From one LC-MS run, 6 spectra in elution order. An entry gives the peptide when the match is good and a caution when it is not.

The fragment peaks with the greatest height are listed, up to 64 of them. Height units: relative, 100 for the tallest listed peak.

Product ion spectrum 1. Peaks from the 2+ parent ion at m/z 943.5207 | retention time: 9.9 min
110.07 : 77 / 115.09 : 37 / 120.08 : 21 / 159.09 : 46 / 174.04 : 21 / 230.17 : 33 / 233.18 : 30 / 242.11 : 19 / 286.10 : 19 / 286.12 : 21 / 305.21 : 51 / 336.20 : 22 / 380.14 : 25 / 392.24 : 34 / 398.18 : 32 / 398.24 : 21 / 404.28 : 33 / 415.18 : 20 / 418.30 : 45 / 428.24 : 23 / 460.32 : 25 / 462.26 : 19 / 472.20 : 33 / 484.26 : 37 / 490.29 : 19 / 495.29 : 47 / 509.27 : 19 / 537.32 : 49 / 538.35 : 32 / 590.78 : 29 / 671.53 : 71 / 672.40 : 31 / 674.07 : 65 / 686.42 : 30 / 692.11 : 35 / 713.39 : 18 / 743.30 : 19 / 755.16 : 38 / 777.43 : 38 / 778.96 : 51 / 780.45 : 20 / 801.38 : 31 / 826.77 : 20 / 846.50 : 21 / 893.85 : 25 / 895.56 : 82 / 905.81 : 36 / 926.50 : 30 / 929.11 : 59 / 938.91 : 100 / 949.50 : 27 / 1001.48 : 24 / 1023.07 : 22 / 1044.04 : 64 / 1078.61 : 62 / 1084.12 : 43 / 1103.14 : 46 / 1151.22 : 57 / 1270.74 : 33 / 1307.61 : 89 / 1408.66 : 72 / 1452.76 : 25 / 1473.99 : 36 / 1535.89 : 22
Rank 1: (+304.21)-SMPWNVDTLSK(+304.21)
Reliability: possible
Ions assigned:
110.07 : 77 = ? / 115.09 : 37 = ? / 120.08 : 21 = ? / 159.09 : 46 = Imm-W / 174.04 : 21 = ? / 230.17 : 33 = ? / 233.18 : 30 = ? / 242.11 : 19 = ? / 286.10 : 19 = ? / 286.12 : 21 = ? / 305.21 : 51 = whole tag / 336.20 : 22 = ? / 380.14 : 25 = ? / 392.24 : 34 = b1 / 398.18 : 32 = ? / 398.24 : 21 = ? / 404.28 : 33 = ? / 415.18 : 20 = ? / 418.30 : 45 = ? / 428.24 : 23 = ? / 460.32 : 25 = ? / 462.26 : 19 = ? / 472.20 : 33 = ? / 484.26 : 37 = ? / 490.29 : 19 = ? / 495.29 : 47 = a2 / 509.27 : 19 = ? / 537.32 : 49 = ? / 538.35 : 32 = y2 / 590.78 : 29 = ? / 671.53 : 71 = ? / 672.40 : 31 = ? / 674.07 : 65 = ? / 686.42 : 30 = ? / 692.11 : 35 = ? / 713.39 : 18 = ? / 743.30 : 19 = ? / 755.16 : 38 = ? / 777.43 : 38 = ? / 778.96 : 51 = ? / 780.45 : 20 = ? / 801.38 : 31 = ? / 826.77 : 20 = ? / 846.50 : 21 = ? / 893.85 : 25 = ? / 895.56 : 82 = ? / 905.81 : 36 = ? / 926.50 : 30 = ? / 929.11 : 59 = ? / 938.91 : 100 = ? / 949.50 : 27 = ? / 1001.48 : 24 = ? / 1023.07 : 22 = ? / 1044.04 : 64 = ? / 1078.61 : 62 = ? / 1084.12 : 43 = ? / 1103.14 : 46 = ? / 1151.22 : 57 = ? / 1270.74 : 33 = ? / 1307.61 : 89 = ? / 1408.66 : 72 = ? / 1452.76 : 25 = ? / 1473.99 : 36 = ? / 1535.89 : 22 = ?

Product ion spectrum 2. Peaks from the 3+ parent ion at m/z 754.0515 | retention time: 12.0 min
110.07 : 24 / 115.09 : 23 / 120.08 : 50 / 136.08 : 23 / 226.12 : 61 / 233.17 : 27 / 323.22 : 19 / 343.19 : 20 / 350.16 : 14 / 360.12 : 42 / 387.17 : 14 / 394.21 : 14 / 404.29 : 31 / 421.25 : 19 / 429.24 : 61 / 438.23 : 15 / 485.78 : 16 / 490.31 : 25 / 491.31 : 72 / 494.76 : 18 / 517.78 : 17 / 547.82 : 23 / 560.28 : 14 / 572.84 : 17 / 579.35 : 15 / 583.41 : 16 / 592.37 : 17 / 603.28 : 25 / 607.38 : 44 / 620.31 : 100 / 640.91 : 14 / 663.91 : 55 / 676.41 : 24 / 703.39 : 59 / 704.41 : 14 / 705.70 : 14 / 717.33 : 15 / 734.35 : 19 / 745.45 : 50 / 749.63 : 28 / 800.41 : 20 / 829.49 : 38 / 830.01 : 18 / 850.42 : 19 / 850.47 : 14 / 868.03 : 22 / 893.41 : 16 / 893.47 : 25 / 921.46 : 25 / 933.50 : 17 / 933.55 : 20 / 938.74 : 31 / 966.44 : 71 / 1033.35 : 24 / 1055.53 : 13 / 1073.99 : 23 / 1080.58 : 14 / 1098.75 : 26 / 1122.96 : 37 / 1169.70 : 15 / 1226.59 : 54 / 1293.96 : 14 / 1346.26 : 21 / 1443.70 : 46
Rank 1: (+304.21)-VSPDM(+15.99)AIFITMNPGYAGR
Reliability: confident
Calculated mass: 2259.1353 Da | Explained intensity: 35%
Ions assigned:
110.07 : 24 = ? / 115.09 : 23 = ? / 120.08 : 50 = Imm-F / 136.08 : 23 = Imm-Y / 226.12 : 61 = ? / 233.17 : 27 = ? / 323.22 : 19 = ? / 343.19 : 20 = ? / 350.16 : 14 = ? / 360.12 : 42 = PDM(+15.99) internal / 387.17 : 14 = ? / 394.21 : 14 = ? / 404.29 : 31 = b1 / 421.25 : 19 = ? / 429.24 : 61 = ? / 438.23 : 15 = ? / 485.78 : 16 = ? / 490.31 : 25 = ? / 491.31 : 72 = b2 / 494.76 : 18 = ? / 517.78 : 17 = ? / 547.82 : 23 = ? / 560.28 : 14 = ? / 572.84 : 17 = ? / 579.35 : 15 = ? / 583.41 : 16 = ? / 592.37 : 17 = ? / 603.28 : 25 = y6-NH3 / 607.38 : 44 = ? / 620.31 : 100 = y6 / 640.91 : 14 = ? / 663.91 : 55 = ? / 676.41 : 24 = ? / 703.39 : 59 = b4 / 704.41 : 14 = ? / 705.70 : 14 = ? / 717.33 : 15 = y7-NH3 / 734.35 : 19 = y7 / 745.45 : 50 = ? / 749.63 : 28 = ? / 800.41 : 20 = ? / 829.49 : 38 = ? / 830.01 : 18 = ? / 850.42 : 19 = b5 / 850.47 : 14 = ? / 868.03 : 22 = ? / 893.41 : 16 = ? / 893.47 : 25 = a6 / 921.46 : 25 = b6 / 933.50 : 17 = ? / 933.55 : 20 = ? / 938.74 : 31 = ? / 966.44 : 71 = y9 / 1033.35 : 24 = ? / 1055.53 : 13 = ? / 1073.99 : 23 = ? / 1080.58 : 14 = ? / 1098.75 : 26 = ? / 1122.96 : 37 = ? / 1169.70 : 15 = ? / 1226.59 : 54 = y11 / 1293.96 : 14 = ? / 1346.26 : 21 = ? / 1443.70 : 46 = ?

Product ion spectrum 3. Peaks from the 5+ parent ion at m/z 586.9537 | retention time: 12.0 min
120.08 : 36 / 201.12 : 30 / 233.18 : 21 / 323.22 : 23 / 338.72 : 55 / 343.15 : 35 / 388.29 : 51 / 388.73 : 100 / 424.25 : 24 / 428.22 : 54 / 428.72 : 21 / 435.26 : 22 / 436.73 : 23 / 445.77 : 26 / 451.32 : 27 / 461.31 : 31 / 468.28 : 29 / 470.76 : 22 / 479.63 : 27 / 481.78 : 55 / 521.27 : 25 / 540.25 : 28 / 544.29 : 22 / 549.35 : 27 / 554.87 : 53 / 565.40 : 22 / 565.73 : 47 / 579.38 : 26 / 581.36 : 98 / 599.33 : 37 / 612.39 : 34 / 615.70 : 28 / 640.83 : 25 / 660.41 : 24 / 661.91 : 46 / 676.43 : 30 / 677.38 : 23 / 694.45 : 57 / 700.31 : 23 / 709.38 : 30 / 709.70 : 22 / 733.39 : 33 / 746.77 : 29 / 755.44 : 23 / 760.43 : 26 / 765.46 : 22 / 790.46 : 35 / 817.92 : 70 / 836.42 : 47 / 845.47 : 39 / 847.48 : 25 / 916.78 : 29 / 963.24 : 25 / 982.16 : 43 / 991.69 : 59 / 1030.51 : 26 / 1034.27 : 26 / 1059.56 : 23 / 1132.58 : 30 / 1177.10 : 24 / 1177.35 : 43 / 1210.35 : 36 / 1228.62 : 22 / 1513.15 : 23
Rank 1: (+304.21)-YIINTADISTVIVDK(+304.21)PQK(+304.21)
Reliability: confident
Calculated mass: 2929.7310 Da | Explained intensity: 21%
Ions assigned:
120.08 : 36 = ? / 201.12 : 30 = ? / 233.18 : 21 = ? / 323.22 : 23 = ? / 338.72 : 55 = y3 2+ / 343.15 : 35 = ? / 388.29 : 51 = ? / 388.73 : 100 = ? / 424.25 : 24 = ? / 428.22 : 54 = ? / 428.72 : 21 = ? / 435.26 : 22 = ? / 436.73 : 23 = ? / 445.77 : 26 = ? / 451.32 : 27 = y1 / 461.31 : 31 = ? / 468.28 : 29 = b1 / 470.76 : 22 = ? / 479.63 : 27 = ? / 481.78 : 55 = ? / 521.27 : 25 = ? / 540.25 : 28 = ? / 544.29 : 22 = ? / 549.35 : 27 = ? / 554.87 : 53 = y4 2+ / 565.40 : 22 = ? / 565.73 : 47 = ? / 579.38 : 26 = y2 / 581.36 : 98 = b2 / 599.33 : 37 = ? / 612.39 : 34 = y5 2+ / 615.70 : 28 = ? / 640.83 : 25 = ? / 660.41 : 24 = ? / 661.91 : 46 = y6 2+ / 676.43 : 30 = y3 / 677.38 : 23 = ? / 694.45 : 57 = b3 / 700.31 : 23 = ? / 709.38 : 30 = ? / 709.70 : 22 = ? / 733.39 : 33 = ? / 746.77 : 29 = ? / 755.44 : 23 = ? / 760.43 : 26 = ? / 765.46 : 22 = ? / 790.46 : 35 = ? / 817.92 : 70 = ? / 836.42 : 47 = ? / 845.47 : 39 = ? / 847.48 : 25 = ? / 916.78 : 29 = ? / 963.24 : 25 = ? / 982.16 : 43 = ? / 991.69 : 59 = ? / 1030.51 : 26 = ? / 1034.27 : 26 = ? / 1059.56 : 23 = ? / 1132.58 : 30 = ? / 1177.10 : 24 = ? / 1177.35 : 43 = ? / 1210.35 : 36 = ? / 1228.62 : 22 = ? / 1513.15 : 23 = ?

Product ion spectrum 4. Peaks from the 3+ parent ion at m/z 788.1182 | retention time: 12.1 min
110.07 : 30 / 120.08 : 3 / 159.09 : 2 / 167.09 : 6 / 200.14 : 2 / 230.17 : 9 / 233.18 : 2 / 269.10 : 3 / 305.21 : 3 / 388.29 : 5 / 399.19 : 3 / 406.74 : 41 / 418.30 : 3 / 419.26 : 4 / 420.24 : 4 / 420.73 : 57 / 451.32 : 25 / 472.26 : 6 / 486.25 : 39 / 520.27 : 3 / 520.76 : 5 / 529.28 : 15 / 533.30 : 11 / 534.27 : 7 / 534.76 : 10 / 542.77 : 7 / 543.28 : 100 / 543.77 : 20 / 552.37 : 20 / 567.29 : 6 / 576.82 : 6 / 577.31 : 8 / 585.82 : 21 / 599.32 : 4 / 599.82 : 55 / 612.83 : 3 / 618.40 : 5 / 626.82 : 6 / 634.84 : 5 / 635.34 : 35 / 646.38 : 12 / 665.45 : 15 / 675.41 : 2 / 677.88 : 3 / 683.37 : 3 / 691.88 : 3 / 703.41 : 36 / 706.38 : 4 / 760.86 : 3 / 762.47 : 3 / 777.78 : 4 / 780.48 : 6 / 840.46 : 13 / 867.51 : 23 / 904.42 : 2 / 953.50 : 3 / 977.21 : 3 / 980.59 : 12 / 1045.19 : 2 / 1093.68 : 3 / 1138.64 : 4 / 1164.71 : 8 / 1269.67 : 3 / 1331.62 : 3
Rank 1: (+304.21)-NGGLGHMNIALLSDLTK(+304.21)
Reliability: confident
Calculated mass: 2361.3335 Da | Explained intensity: 71%
Ions assigned:
110.07 : 30 = Imm-H / 120.08 : 3 = ? / 159.09 : 2 = ? / 167.09 : 6 = ? / 200.14 : 2 = ? / 230.17 : 9 = ? / 233.18 : 2 = ? / 269.10 : 3 = HM internal / 305.21 : 3 = whole tag / 388.29 : 5 = ? / 399.19 : 3 = ? / 406.74 : 41 = ? / 418.30 : 3 = ? / 419.26 : 4 = b1 / 420.24 : 4 = ? / 420.73 : 57 = b6 2+ / 451.32 : 25 = y1 / 472.26 : 6 = ? / 486.25 : 39 = b7 2+ / 520.27 : 3 = ? / 520.76 : 5 = ? / 529.28 : 15 = ? / 533.30 : 11 = b3 / 534.27 : 7 = b8-H2O 2+ / 534.76 : 10 = b8-NH3 2+ / 542.77 : 7 = ? / 543.28 : 100 = b8 2+ / 543.77 : 20 = ? / 552.37 : 20 = y2 / 567.29 : 6 = ? / 576.82 : 6 = ? / 577.31 : 8 = ? / 585.82 : 21 = ? / 599.32 : 4 = ? / 599.82 : 55 = b9 2+ / 612.83 : 3 = ? / 618.40 : 5 = ? / 626.82 : 6 = b10-NH3 2+ / 634.84 : 5 = ? / 635.34 : 35 = b10 2+ / 646.38 : 12 = b4 / 665.45 : 15 = y3 / 675.41 : 2 = a5 / 677.88 : 3 = ? / 683.37 : 3 = b11-NH3 2+ / 691.88 : 3 = b11 2+ / 703.41 : 36 = b5 / 706.38 : 4 = ? / 760.86 : 3 = ? / 762.47 : 3 = y4-H2O / 777.78 : 4 = ? / 780.48 : 6 = y4 / 840.46 : 13 = b6 / 867.51 : 23 = y5 / 904.42 : 2 = ? / 953.50 : 3 = ? / 977.21 : 3 = ? / 980.59 : 12 = y6 / 1045.19 : 2 = ? / 1093.68 : 3 = y7 / 1138.64 : 4 = ? / 1164.71 : 8 = y8 / 1269.67 : 3 = b10 / 1331.62 : 3 = ?

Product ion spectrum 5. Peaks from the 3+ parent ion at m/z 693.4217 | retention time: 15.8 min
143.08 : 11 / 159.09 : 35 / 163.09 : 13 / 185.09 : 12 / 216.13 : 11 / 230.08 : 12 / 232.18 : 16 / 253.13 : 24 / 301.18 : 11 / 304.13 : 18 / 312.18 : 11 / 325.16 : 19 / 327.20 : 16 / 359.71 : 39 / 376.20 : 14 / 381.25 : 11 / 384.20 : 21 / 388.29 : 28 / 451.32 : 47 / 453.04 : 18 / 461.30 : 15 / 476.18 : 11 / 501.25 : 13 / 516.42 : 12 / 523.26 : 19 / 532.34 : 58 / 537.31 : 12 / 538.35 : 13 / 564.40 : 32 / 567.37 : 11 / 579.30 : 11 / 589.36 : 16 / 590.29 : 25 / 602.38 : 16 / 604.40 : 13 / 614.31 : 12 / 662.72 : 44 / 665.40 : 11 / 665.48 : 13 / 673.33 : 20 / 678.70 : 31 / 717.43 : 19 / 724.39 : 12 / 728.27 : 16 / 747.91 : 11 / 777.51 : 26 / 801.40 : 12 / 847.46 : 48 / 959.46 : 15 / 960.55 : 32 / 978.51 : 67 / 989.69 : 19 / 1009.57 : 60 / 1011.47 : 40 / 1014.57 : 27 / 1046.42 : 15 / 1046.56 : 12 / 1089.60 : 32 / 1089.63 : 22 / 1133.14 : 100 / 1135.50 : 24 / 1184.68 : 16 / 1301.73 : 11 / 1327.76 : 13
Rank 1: (+304.21)-NLWELELVNVLK(+304.21)
Reliability: confident
Calculated mass: 2077.2433 Da | Explained intensity: 24%
Ions assigned:
143.08 : 11 = ? / 159.09 : 35 = Imm-W / 163.09 : 13 = ? / 185.09 : 12 = ? / 216.13 : 11 = ? / 230.08 : 12 = ? / 232.18 : 16 = ? / 253.13 : 24 = ? / 301.18 : 11 = ? / 304.13 : 18 = ? / 312.18 : 11 = ? / 325.16 : 19 = ? / 327.20 : 16 = LVN internal / 359.71 : 39 = ? / 376.20 : 14 = ? / 381.25 : 11 = ? / 384.20 : 21 = ? / 388.29 : 28 = ? / 451.32 : 47 = y1 / 453.04 : 18 = ? / 461.30 : 15 = ? / 476.18 : 11 = ? / 501.25 : 13 = ? / 516.42 : 12 = ? / 523.26 : 19 = ? / 532.34 : 58 = b2 / 537.31 : 12 = ? / 538.35 : 13 = ? / 564.40 : 32 = y2 / 567.37 : 11 = ? / 579.30 : 11 = ? / 589.36 : 16 = ? / 590.29 : 25 = ? / 602.38 : 16 = ? / 604.40 : 13 = ? / 614.31 : 12 = ? / 662.72 : 44 = ? / 665.40 : 11 = ? / 665.48 : 13 = ? / 673.33 : 20 = ? / 678.70 : 31 = ? / 717.43 : 19 = ? / 724.39 : 12 = ? / 728.27 : 16 = ? / 747.91 : 11 = ? / 777.51 : 26 = y4 / 801.40 : 12 = ? / 847.46 : 48 = b4 / 959.46 : 15 = ? / 960.55 : 32 = b5 / 978.51 : 67 = ? / 989.69 : 19 = ? / 1009.57 : 60 = ? / 1011.47 : 40 = ? / 1014.57 : 27 = ? / 1046.42 : 15 = ? / 1046.56 : 12 = ? / 1089.60 : 32 = b6 / 1089.63 : 22 = ? / 1133.14 : 100 = ? / 1135.50 : 24 = ? / 1184.68 : 16 = b7-H2O / 1301.73 : 11 = b8 / 1327.76 : 13 = ?

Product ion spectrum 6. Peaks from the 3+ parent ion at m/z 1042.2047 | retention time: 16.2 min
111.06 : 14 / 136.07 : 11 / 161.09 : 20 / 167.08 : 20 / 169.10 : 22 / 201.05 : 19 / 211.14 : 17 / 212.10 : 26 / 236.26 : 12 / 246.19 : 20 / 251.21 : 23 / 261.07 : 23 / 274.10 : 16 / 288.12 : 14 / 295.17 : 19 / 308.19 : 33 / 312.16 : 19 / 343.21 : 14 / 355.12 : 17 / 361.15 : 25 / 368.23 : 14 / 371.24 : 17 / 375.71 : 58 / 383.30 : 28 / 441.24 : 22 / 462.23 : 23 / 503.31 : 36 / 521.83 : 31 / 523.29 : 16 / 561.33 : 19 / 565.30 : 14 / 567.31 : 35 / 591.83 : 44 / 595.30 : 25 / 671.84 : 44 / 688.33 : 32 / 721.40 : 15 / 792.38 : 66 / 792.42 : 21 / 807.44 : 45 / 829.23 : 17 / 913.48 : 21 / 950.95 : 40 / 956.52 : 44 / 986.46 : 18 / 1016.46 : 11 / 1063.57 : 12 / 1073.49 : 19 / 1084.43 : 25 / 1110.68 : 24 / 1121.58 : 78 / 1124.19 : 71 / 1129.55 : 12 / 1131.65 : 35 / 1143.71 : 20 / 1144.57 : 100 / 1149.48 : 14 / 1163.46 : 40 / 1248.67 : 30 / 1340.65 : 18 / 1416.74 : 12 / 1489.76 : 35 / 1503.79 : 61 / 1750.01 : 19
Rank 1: (+304.21)-MENSSYLPNPLASPALMVLASTAEASR
Reliability: probable
Calculated mass: 3123.5905 Da | Explained intensity: 15%
Ions assigned:
111.06 : 14 = ? / 136.07 : 11 = Imm-Y / 161.09 : 20 = ? / 167.08 : 20 = ? / 169.10 : 22 = ? / 201.05 : 19 = ? / 211.14 : 17 = ? / 212.10 : 26 = ? / 236.26 : 12 = ? / 246.19 : 20 = ? / 251.21 : 23 = ? / 261.07 : 23 = ? / 274.10 : 16 = ? / 288.12 : 14 = ? / 295.17 : 19 = ? / 308.19 : 33 = ? / 312.16 : 19 = ? / 343.21 : 14 = ? / 355.12 : 17 = ? / 361.15 : 25 = ? / 368.23 : 14 = ? / 371.24 : 17 = ? / 375.71 : 58 = ? / 383.30 : 28 = ? / 441.24 : 22 = ? / 462.23 : 23 = y4 / 503.31 : 36 = ? / 521.83 : 31 = ? / 523.29 : 16 = ? / 561.33 : 19 = ? / 565.30 : 14 = b2 / 567.31 : 35 = ? / 591.83 : 44 = ? / 595.30 : 25 = ? / 671.84 : 44 = ? / 688.33 : 32 = ? / 721.40 : 15 = ? / 792.38 : 66 = y8 / 792.42 : 21 = ? / 807.44 : 45 = ? / 829.23 : 17 = ? / 913.48 : 21 = ? / 950.95 : 40 = ? / 956.52 : 44 = ? / 986.46 : 18 = ? / 1016.46 : 11 = b6 / 1063.57 : 12 = ? / 1073.49 : 19 = ? / 1084.43 : 25 = ? / 1110.68 : 24 = ? / 1121.58 : 78 = ? / 1124.19 : 71 = ? / 1129.55 : 12 = b7 / 1131.65 : 35 = ? / 1143.71 : 20 = ? / 1144.57 : 100 = ? / 1149.48 : 14 = ? / 1163.46 : 40 = ? / 1248.67 : 30 = y12 / 1340.65 : 18 = b9 / 1416.74 : 12 = y14 / 1489.76 : 35 = ? / 1503.79 : 61 = y15 / 1750.01 : 19 = ?

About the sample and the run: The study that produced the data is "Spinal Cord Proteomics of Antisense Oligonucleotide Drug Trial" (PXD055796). The analysed material came from Homo sapiens. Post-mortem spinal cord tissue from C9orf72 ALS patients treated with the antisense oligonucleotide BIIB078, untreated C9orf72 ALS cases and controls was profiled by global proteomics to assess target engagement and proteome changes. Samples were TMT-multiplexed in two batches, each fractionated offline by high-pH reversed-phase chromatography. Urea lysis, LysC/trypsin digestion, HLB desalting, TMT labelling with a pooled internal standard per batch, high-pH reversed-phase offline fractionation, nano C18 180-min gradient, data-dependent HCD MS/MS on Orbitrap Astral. Sample details: run type: fraction series; material: spinal cord tissue; extract: high-pH reversed-phase peptide fraction; fraction: 23. The sample was digested using trypsin. Note that the data were acquired on Orbitrap Astral with HCD fragmentation.